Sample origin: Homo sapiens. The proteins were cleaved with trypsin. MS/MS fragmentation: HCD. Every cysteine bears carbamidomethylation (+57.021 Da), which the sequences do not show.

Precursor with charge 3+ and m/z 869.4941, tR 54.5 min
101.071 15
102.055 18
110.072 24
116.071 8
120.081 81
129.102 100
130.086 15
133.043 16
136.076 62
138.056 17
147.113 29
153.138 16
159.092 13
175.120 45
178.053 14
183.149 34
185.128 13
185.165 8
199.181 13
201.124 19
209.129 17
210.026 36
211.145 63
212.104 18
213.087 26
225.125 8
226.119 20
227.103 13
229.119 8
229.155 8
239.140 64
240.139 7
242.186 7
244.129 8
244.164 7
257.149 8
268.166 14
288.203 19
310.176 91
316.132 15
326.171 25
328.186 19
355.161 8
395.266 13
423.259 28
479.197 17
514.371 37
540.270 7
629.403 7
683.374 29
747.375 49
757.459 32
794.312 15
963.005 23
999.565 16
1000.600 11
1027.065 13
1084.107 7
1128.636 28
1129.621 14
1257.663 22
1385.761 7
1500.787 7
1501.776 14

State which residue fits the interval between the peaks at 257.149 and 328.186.
The residue matching the gap of 71.037 is alanine (A), residue mass 71.037.

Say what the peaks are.
immonium Q 101.07 | immonium E 102.06 | a1+ 116.07 | y1+ 175.12 | a2+ 229.16 | b2-H2O+ 239.14 | b2+ 257.15 | y2+ 288.20 | b3-H2O+ 310.18 | int. PDI 326.17 | b3+ 328.19 | b4-H2O+ 423.26 | y4+ 514.37 | int. PDIVD 540.27 | y5+ 629.40 | y6+ 757.46 | y16++ 963.01 | y8+ 999.57 | y17++ 1027.07 | y9+ 1128.64 | y10+ 1257.66 | y11+ 1385.76 | y12+ 1500.79

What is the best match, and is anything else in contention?
[+42.0106]-TLAIIKPDIVDKEEEIQDIILR [very strong, 99%]